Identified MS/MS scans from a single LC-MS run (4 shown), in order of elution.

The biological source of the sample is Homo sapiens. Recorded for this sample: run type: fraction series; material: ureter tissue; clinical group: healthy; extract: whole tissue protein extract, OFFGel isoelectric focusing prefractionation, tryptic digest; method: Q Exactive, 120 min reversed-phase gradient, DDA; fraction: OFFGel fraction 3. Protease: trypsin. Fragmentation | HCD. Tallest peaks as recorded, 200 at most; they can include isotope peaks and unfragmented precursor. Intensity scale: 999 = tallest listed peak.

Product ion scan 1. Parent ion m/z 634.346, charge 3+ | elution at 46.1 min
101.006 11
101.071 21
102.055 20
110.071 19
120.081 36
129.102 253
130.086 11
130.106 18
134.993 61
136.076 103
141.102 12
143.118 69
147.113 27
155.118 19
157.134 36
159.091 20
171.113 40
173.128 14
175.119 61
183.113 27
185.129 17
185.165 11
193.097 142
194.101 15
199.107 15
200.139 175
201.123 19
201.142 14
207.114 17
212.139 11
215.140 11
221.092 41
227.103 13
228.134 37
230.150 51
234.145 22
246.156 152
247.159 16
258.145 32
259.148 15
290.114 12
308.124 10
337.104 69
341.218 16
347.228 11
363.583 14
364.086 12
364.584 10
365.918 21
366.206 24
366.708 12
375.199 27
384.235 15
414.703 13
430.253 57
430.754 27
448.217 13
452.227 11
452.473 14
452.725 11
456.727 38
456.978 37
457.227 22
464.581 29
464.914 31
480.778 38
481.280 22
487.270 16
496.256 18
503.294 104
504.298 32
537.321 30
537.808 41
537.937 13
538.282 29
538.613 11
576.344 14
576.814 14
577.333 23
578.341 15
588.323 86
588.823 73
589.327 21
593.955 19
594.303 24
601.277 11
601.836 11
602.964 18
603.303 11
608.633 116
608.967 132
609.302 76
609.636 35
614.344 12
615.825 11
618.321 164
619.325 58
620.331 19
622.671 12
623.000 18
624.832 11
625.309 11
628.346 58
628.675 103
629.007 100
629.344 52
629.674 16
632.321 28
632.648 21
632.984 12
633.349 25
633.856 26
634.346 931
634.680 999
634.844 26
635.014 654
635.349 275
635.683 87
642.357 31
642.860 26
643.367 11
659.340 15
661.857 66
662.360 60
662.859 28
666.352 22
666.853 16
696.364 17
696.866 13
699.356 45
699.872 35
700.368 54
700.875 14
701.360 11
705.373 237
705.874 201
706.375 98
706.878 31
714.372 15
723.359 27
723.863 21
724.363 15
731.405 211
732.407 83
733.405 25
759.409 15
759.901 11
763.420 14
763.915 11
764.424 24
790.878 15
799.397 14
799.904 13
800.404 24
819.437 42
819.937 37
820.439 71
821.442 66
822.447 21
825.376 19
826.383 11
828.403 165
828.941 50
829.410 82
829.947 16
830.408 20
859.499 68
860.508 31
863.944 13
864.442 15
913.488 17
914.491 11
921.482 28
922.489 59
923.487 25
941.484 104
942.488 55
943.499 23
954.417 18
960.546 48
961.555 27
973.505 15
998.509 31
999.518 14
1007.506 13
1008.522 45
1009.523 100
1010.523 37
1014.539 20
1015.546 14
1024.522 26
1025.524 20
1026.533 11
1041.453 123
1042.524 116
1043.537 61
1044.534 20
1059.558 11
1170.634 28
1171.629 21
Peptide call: NLRWEELTKLDKEAR
Estimated probability: 99%
Next best: n/a
Modifications: none | Elemental formula: C83H137N25O26 | Calculated mass: 1900.0167 Da | Source protein: Synemin (SYNM, O15061)
Peaks accounted for: 175.119 is y1 +R, 246.156 is y2 +A, 375.199 is y3 +E, 503.294 is y4 +K, 618.321 is y5 +D, 731.405 is y6 +L, 366.206 is y6++, 859.499 is y7 +K, 430.253 is y7++, 960.546 is y8 +T, 480.778 is y8++, 537.321 is y9++ +L, 601.836 is y10++ +E, 228.134 is b2 +NL, 384.235 is b3 +R, 699.356 is b5 +WE, 828.403 is b6 +E, 414.703 is b6++, 941.484 is b7 +L, 1042.524 is b8 +T, 1170.634 is b9 +K, 642.357 is b10++ +L, 699.872 is b11++ +D, 714.372 is y6-NH3, 828.941 is y13-NH3++, 1024.522 is b8-H2O, 576.814 is b9-H2O++, 819.437 is b13-H2O++, 200.139 is a2, 800.404 is a6, 913.488 is a7, 1014.539 is a8, 628.346 is precursor-H2O+++, 628.675 is precursor-NH3+++, 634.346 is precursor+++, 212.139 is internal TK-H2O, 215.140 is internal LT, 230.150 is internal TK, 258.145 is internal KE, 601.277 is internal RWEE, 102.055 is E immonium, 159.091 is W immonium, 201.142 is a2 iso1, 247.159 is y2 iso1, 366.708 is y6++ iso1, 430.754 is y7++ iso1, 481.280 is y8++ iso1, 504.298 is y4 iso1, 619.325 is y5 iso1, 620.331 is y5 iso2, 629.007 is precursor-NH3+++ iso1, 629.344 is precursor-NH3+++ iso2, 629.674 is precursor-NH3+++ iso3, 634.680 is precursor+++ iso1, 635.014 is precursor+++ iso2, 635.349 is precursor+++ iso3, 642.860 is b10++ iso1, 643.367 is b10++ iso2, 700.368 is b11++ iso1, 700.875 is b11++ iso2, 732.407 is y6 iso1, 733.405 is y6 iso2, 819.937 is b13-H2O++ iso1, 820.439 is b13-H2O++ iso2, 829.410 is b6 iso1, 830.408 is b6 iso2, 860.508 is y7 iso1, 914.491 is a7 iso1, 942.488 is b7 iso1, 943.499 is b7 iso2, 961.555 is y8 iso1, 1015.546 is a8 iso1, 1025.524 is b8-H2O iso1, 1026.533 is b8-H2O iso2, 1171.629 is b9 iso1

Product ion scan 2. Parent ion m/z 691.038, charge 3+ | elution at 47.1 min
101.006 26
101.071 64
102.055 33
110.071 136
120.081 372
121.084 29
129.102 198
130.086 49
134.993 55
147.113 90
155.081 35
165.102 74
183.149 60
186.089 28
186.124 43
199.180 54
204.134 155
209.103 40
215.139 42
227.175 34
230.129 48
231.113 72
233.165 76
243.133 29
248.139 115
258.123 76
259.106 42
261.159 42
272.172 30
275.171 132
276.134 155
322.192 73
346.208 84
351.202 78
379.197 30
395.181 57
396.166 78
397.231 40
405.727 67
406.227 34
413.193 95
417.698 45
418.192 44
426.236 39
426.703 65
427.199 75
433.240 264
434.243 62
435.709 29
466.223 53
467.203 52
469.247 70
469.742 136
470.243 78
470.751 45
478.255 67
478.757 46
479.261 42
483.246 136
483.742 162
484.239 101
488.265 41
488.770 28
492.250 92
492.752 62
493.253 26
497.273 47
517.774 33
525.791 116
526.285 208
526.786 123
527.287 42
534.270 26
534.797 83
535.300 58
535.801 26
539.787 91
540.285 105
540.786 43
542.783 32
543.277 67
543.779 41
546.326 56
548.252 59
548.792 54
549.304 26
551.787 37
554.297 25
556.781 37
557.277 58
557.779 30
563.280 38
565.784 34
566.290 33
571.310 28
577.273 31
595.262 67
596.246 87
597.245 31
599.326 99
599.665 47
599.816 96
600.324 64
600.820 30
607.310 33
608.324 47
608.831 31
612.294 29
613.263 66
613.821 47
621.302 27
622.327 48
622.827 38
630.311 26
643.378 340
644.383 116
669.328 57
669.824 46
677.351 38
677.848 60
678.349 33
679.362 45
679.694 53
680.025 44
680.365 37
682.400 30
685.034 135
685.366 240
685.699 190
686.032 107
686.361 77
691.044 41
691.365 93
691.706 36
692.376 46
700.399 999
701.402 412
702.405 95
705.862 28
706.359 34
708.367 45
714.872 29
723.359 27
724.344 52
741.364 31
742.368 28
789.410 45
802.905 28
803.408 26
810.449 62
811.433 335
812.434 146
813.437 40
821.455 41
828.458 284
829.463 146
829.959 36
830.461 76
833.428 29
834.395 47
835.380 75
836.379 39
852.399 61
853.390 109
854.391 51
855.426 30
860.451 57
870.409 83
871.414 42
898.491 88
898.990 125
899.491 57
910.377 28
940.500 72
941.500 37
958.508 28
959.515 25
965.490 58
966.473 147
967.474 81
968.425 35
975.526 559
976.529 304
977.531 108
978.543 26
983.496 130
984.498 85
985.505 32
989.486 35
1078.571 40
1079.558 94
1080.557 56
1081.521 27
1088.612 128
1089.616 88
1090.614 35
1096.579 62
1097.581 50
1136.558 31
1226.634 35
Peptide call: QFHAEKEIIFQGPISAAGK
Estimated probability: 99%
Next best: n/a
Modifications: none | Elemental formula: C95H147N25O27 | Calculated mass: 2070.0898 Da | Source protein: Synemin (SYNM, O15061)
Peaks accounted for: 147.113 is y1 +K, 204.134 is y2 +G, 275.171 is y3 +A, 346.208 is y4 +A, 433.240 is y5 +S, 546.326 is y6 +I, 643.378 is y7 +P, 322.192 is y7++, 700.399 is y8 +G, 828.458 is y9 +Q, 975.526 is y10 +F, 488.265 is y10++, 1088.612 is y11 +I, 898.491 is y17++, 599.326 is y17+++, 276.134 is b2 +QF, 413.193 is b3 +H, 741.364 is b6 +AEK, 870.409 is b7 +E, 435.709 is b7++, 983.496 is b8 +I, 492.250 is b8++, 1096.579 is b9 +I, 548.792 is b9++, 622.327 is b10++ +F, 714.872 is b12++ +QG, 129.102 is y1-H2O, 130.086 is y1-NH3, 186.124 is y2-H2O, 810.449 is y9-H2O, 811.433 is y9-NH3, 405.727 is y9-H2O++, 958.508 is y10-NH3, 258.123 is b2-H2O, 259.106 is b2-NH3, 395.181 is b3-H2O, 396.166 is b3-NH3, 466.223 is b4-H2O, 467.203 is b4-NH3, 595.262 is b5-H2O, 596.246 is b5-NH3, 723.359 is b6-H2O, 724.344 is b6-NH3, 852.399 is b7-H2O, 853.390 is b7-NH3, 426.703 is b7-H2O++, 427.199 is b7-NH3++, 965.490 is b8-H2O, 966.473 is b8-NH3, 483.246 is b8-H2O++, 483.742 is b8-NH3++, 1078.571 is b9-H2O, 1079.558 is b9-NH3, 539.787 is b9-H2O++, 540.285 is b9-NH3++, 677.351 is b11-H2O++, 677.848 is b11-NH3++, 705.862 is b12-H2O++, 706.359 is b12-NH3++, 101.071 is a1, 248.139 is a2, 685.034 is precursor-H2O+++, 685.366 is precursor-NH3+++, 155.081 is internal GP, 186.089 is internal QG, 199.180 is internal II-CO, 209.103 is internal HA, 215.139 is internal EI-CO, 227.175 is internal II, 233.165 is internal IF-CO, 243.133 is internal EI, 261.159 is internal IF, 497.273 is internal PISAAG, 102.055 is E immonium, 110.071 is H immonium, 120.081 is F immonium, 121.084 is F immonium iso1, 406.227 is y9-H2O++ iso1, 434.243 is y5 iso1, 488.770 is y10++ iso1, 492.752 is b8++ iso1, 493.253 is b8++ iso2, 540.786 is b9-NH3++ iso1, 597.245 is b5-NH3 iso1, 599.665 is y17+++ iso1, 622.827 is b10++ iso1, 644.383 is y7 iso1, 678.349 is b11-NH3++ iso1, 685.699 is precursor-NH3+++ iso1, 686.032 is precursor-NH3+++ iso2, 686.361 is precursor-NH3+++ iso3, 701.402 is y8 iso1, 702.405 is y8 iso2, 742.368 is b6 iso1, 812.434 is y9-NH3 iso1, 813.437 is y9-NH3 iso2, 829.463 is y9 iso1, 830.461 is y9 iso2, 854.391 is b7-NH3 iso1, 871.414 is b7 iso1, 898.990 is y17++ iso1, 899.491 is y17++ iso2, 959.515 is y10-NH3 iso1, 967.474 is b8-NH3 iso1, 976.529 is y10 iso1, 977.531 is y10 iso2, 978.543 is y10 iso3, 984.498 is b8 iso1, 985.505 is b8 iso2, 1080.557 is b9-NH3 iso1, 1089.616 is y11 iso1, 1090.614 is y11 iso2, 1097.581 is b9 iso1

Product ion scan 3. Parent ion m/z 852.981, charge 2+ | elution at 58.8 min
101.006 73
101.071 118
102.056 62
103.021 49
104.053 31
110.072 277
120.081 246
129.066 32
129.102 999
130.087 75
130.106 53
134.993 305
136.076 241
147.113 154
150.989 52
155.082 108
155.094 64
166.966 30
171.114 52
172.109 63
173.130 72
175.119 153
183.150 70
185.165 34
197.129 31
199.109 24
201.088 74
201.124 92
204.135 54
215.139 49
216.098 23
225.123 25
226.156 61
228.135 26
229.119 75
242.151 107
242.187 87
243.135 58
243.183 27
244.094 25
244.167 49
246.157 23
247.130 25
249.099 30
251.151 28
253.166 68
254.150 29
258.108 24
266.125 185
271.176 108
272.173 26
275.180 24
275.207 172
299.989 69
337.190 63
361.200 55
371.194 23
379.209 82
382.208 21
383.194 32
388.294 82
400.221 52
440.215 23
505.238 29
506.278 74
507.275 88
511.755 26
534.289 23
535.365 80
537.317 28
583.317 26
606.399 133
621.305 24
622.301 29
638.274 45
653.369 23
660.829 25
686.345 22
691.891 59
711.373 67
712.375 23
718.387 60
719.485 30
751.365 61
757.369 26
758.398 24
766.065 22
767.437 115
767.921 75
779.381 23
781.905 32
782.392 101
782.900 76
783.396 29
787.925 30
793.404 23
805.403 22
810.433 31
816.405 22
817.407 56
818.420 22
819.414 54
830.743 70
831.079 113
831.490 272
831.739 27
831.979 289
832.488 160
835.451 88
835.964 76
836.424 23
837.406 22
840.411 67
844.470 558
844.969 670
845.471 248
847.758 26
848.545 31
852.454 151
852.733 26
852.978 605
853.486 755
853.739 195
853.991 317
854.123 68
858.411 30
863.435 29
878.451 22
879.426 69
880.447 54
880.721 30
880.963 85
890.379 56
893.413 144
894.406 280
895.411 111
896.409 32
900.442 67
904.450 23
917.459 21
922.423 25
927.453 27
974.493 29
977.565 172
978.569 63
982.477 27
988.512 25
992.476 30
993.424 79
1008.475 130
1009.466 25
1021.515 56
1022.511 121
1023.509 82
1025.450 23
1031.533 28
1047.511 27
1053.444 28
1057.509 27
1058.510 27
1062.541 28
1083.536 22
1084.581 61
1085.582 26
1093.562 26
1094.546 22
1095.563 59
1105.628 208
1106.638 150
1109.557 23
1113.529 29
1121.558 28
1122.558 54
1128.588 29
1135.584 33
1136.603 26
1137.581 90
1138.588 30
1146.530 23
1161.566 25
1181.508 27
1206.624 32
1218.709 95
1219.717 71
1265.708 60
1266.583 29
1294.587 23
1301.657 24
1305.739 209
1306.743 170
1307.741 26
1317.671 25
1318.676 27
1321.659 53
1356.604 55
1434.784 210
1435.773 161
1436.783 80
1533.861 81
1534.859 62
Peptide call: (+43.01)-KVESLQEEIAFLKK
Estimated probability: 99%
Next best: n/a
Modifications: carbamylation on the N-terminus | Elemental formula: C77H129N19O24 | Calculated mass: 1703.9458 Da | Source protein: Vimentin (VIM, P08670)
Peaks accounted for: 147.113 is y1 +K, 275.207 is y2 +K, 388.294 is y3 +L, 535.365 is y4 +F, 606.399 is y5 +A, 719.485 is y6 +I, 977.565 is y8 +EE, 1105.628 is y9 +Q, 1218.709 is y10 +L, 1305.739 is y11 +S, 653.369 is y11++, 1434.784 is y12 +E, 1533.861 is y13 +V, 767.437 is y13++, 172.109 is b1 +(+43.01)-K, 271.176 is b2 +V, 400.221 is b3 +E, 1317.671 is b11, 129.102 is y1-H2O, 130.087 is y1-NH3, 831.490 is y7-NH3, 253.166 is b2-H2O, 254.150 is b2-NH3, 382.208 is b3-H2O, 383.194 is b3-NH3, 583.317 is b5-NH3, 711.373 is b6-NH3, 840.411 is b7-NH3, 243.183 is a2, 844.470 is precursor-NH3++, 852.978 is precursor++, 371.194 is internal LQE, 101.071 is Q immonium, 102.056 is E immonium, 120.081 is F immonium, 130.106 is y1-H2O iso1, 712.375 is b6-NH3 iso1, 832.488 is y7-NH3 iso1, 844.969 is precursor-NH3++ iso1, 845.471 is precursor-NH3++ iso2, 853.486 is precursor++ iso1, 853.991 is precursor++ iso2, 978.569 is y8 iso1, 1106.638 is y9 iso1, 1219.717 is y10 iso1, 1306.743 is y11 iso1, 1307.741 is y11 iso2, 1318.676 is b11 iso1, 1534.859 is y13 iso1

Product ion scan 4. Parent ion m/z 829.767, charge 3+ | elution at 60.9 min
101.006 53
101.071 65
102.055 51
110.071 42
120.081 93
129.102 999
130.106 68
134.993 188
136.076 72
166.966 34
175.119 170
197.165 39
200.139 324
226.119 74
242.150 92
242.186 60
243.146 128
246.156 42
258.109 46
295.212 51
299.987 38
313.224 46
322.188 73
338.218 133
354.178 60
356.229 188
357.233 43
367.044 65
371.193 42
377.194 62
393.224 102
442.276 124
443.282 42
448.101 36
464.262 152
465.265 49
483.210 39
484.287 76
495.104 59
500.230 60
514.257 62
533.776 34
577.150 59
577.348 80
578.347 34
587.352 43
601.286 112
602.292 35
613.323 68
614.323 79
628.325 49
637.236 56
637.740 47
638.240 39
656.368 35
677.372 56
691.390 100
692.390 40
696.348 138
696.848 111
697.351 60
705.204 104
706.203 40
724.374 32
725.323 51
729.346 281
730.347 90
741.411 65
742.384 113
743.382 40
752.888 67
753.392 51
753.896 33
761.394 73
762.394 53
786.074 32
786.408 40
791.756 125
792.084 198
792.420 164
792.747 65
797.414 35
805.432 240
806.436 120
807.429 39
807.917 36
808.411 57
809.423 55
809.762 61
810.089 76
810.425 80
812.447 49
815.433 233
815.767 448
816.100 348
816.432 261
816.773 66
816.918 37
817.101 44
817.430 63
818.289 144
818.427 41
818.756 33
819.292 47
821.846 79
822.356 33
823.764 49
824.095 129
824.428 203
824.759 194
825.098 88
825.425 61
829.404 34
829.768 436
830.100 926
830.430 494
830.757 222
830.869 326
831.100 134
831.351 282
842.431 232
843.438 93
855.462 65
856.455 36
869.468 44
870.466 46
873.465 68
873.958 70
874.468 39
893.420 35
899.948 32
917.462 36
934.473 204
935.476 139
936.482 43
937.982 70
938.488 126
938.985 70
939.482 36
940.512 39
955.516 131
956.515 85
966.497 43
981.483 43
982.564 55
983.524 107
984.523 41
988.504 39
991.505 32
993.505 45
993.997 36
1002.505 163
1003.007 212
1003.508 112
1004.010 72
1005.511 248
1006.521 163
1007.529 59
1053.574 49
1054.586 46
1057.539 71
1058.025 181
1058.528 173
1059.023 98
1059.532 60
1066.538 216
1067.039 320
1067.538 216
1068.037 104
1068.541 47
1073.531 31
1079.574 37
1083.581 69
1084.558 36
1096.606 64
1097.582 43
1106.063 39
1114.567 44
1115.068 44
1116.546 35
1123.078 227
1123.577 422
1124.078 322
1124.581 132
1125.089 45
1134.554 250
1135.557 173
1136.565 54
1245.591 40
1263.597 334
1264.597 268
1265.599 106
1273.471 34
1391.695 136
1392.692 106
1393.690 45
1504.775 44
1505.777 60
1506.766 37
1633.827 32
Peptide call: (+43.01)-AKLQEEIQLKEEAENNLAAFR
Estimated probability: 99%
Next best: n/a
Modifications: carbamylation on the N-terminus | Elemental formula: C107H175N31O37 | Calculated mass: 2486.2765 Da | Source protein: Desmin (DES, P17661)
Peaks accounted for: 175.119 is y1 +R, 322.188 is y2 +F, 393.224 is y3 +A, 464.262 is y4 +A, 577.348 is y5 +L, 691.390 is y6 +N, 805.432 is y7 +N, 934.473 is y8 +E, 1005.511 is y9 +A, 1134.554 is y10 +E, 1263.597 is y11 +E, 1391.695 is y12 +K, 696.348 is y12++, 1504.775 is y13 +L, 752.888 is y13++, 816.918 is y14++ +Q, 873.465 is y15++ +I, 937.982 is y16++ +E, 1002.505 is y17++ +E, 1066.538 is y18++ +Q, 1123.078 is y19++ +L, 791.756 is y20+++ +K, 243.146 is b2 +(+43.01)-AK, 356.229 is b3 +L, 484.287 is b4 +Q, 613.323 is b5 +E, 855.462 is b7 +EI, 983.524 is b8 +Q, 1096.606 is b9 +L, 677.372 is b11++ +KE, 1116.546 is y10-H2O, 1245.591 is y11-H2O, 807.917 is y14-H2O++, 808.411 is y14-NH3++, 993.505 is y17-H2O++, 1057.539 is y18-H2O++, 1058.025 is y18-NH3++, 1114.567 is y19-NH3++, 226.119 is b2-NH3, 338.218 is b3-H2O, 966.497 is b8-NH3, 1079.574 is b9-NH3, 955.516 is a8, 823.764 is precursor-H2O+++, 824.095 is precursor-NH3+++, 829.768 is precursor+++, 242.150 is internal LQ, 242.186 is internal KL, 258.109 is internal QE, 371.193 is internal LQE, 101.071 is Q immonium, 102.055 is E immonium, 120.081 is F immonium, 357.233 is b3 iso1, 465.265 is y4 iso1, 578.347 is y5 iso1, 692.390 is y6 iso1, 696.848 is y12++ iso1, 697.351 is y12++ iso2, 753.392 is y13++ iso1, 753.896 is y13++ iso2, 792.084 is y20+++ iso1, 792.420 is y20+++ iso2, 806.436 is y7 iso1, 824.428 is precursor-NH3+++ iso1, 824.759 is precursor-NH3+++ iso2, 825.098 is precursor-NH3+++ iso3, 830.100 is precursor+++ iso1, 830.430 is precursor+++ iso2, 935.476 is y8 iso1, 936.482 is y8 iso2, 938.488 is y16++ iso1, 938.985 is y16++ iso2, 939.482 is y16++ iso3, 956.515 is a8 iso1, 984.523 is b8 iso1, 1003.007 is y17++ iso1, 1003.508 is y17++ iso2, 1004.010 is y17++ iso3, 1006.521 is y9 iso1, 1007.529 is y9 iso2, 1058.528 is y18-NH3++ iso1, 1059.023 is y18-NH3++ iso2, 1059.532 is y18-NH3++ iso3, 1067.039 is y18++ iso1, 1067.538 is y18++ iso2, 1068.037 is y18++ iso3, 1115.068 is y19-NH3++ iso1, 1123.577 is y19++ iso1, 1124.078 is y19++ iso2, 1124.581 is y19++ iso3, 1135.557 is y10 iso1, 1136.565 is y10 iso2, 1264.597 is y11 iso1, 1265.599 is y11 iso2, 1392.692 is y12 iso1, 1393.690 is y12 iso2, 1505.777 is y13 iso1